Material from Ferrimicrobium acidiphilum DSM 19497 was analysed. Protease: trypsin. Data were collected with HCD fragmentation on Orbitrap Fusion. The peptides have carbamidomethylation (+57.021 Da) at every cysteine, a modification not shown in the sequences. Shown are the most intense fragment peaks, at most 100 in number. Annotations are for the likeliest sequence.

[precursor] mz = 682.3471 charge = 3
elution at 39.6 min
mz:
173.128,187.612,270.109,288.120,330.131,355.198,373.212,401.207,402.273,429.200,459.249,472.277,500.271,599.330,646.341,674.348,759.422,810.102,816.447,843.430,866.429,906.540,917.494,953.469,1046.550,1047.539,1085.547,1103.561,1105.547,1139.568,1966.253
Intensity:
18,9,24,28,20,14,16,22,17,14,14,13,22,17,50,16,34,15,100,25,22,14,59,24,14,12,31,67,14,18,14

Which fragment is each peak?
816.447 y8; 1103.561 y11; 917.494 y9; 646.341 y6; 759.422 y7; 1085.547 y11-H2O; 288.120 b3; 270.109 b3-H2O; 500.271 b5; 401.207 b4; 330.131 int(VDD); 599.330 b6; 402.273 y4; 429.200 int(VVDD); 459.249 y9++; 1046.550 y10; 472.277 a5

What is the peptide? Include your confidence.
ADTIVVDDLGETGLEDAIAK
Reliability: 0.99

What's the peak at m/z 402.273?
The annotation at m/z 402.273 is y4, which stands for the last 4 residues (AIAK), charge 1+.

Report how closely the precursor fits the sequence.
The calculated m/z is 682.3477, so the error is -0.8 ppm.